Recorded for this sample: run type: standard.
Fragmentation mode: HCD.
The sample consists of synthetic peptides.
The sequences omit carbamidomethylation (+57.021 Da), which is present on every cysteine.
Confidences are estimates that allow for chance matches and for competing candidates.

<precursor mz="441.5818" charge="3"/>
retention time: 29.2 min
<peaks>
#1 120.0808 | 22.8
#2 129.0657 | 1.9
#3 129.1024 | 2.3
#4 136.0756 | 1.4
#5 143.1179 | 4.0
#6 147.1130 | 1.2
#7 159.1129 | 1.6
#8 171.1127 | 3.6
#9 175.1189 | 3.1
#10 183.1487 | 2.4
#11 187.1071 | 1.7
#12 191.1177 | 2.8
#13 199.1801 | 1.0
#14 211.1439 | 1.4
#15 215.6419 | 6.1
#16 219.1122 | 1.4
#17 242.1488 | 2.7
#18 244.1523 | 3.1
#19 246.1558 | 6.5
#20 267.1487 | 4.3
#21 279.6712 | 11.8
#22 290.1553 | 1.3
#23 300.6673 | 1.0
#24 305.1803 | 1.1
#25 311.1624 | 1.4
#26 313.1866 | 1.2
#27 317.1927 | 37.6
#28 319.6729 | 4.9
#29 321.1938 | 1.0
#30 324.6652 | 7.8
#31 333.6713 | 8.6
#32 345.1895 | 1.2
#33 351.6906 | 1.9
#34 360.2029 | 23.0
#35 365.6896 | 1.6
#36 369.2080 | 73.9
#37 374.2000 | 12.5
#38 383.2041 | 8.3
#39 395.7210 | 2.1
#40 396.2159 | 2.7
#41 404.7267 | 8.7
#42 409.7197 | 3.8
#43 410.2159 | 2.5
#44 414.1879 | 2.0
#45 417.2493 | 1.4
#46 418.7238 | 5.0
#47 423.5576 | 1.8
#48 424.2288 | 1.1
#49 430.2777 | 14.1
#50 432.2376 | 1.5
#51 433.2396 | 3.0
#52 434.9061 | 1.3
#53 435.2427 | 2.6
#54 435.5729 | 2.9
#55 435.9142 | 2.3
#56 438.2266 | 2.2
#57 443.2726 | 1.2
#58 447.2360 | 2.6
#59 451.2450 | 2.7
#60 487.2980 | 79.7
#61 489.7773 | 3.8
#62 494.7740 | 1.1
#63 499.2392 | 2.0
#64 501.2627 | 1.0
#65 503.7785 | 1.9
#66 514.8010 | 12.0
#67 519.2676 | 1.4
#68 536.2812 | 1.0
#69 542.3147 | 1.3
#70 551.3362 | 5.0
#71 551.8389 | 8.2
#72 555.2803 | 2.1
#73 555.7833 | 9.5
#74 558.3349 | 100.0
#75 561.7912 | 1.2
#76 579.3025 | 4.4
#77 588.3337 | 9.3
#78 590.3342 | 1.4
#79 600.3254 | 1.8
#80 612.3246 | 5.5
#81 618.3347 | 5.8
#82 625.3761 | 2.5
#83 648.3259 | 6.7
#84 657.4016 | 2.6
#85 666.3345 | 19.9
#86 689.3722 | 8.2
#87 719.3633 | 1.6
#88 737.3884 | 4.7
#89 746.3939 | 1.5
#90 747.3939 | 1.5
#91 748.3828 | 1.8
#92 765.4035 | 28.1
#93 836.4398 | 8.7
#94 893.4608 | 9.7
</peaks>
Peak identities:
m/z 175.1189: y1
m/z 246.1558: y2
m/z 317.1927: y3
m/z 430.2777: y4
m/z 215.6419: y4 2+
m/z 487.2980: y5
m/z 244.1523: y5 2+
m/z 558.3349: y6
m/z 279.6712: y6 2+
m/z 657.4016: y7
m/z 514.8010: y10 2+
m/z 588.3337: y11 2+
m/z 451.2450: b3
m/z 579.3025: b4
m/z 290.1553: b4 2+
m/z 666.3345: b5
m/z 333.6713: b5 2+
m/z 765.4035: b6
m/z 383.2041: b6 2+
m/z 836.4398: b7
m/z 418.7238: b7 2+
m/z 893.4608: b8
m/z 447.2360: b8 2+
m/z 503.7785: b9 2+
m/z 648.3259: b5-H2O
m/z 324.6652: b5-H2O 2+
m/z 747.3939: b6-H2O
m/z 748.3828: b6-NH3
m/z 374.2000: b6-H2O 2+
m/z 409.7197: b7-H2O 2+
m/z 438.2266: b8-H2O 2+
m/z 494.7740: b9-H2O 2+
m/z 267.1487: a2
m/z 129.0657: int AG
m/z 143.1179: int VA-CO
m/z 159.1129: int SV-CO
m/z 171.1127: int VA
m/z 187.1071: int SV
m/z 242.1488: int AGL
m/z 313.1866: int AGLA
m/z 432.2376: int FRQ
m/z 519.2676: int FRQS
m/z 120.0808: imm F
Candidates, best first:
  FFRQSVAGLAAR - confident
PTMs: none
Molecular formula: C60H95N19O15
Monoisotopic mass: 1321.7255 Da
Error: -1.5 ppm
Bond coverage: 11 of 11
Residues whose order the peaks leave open: none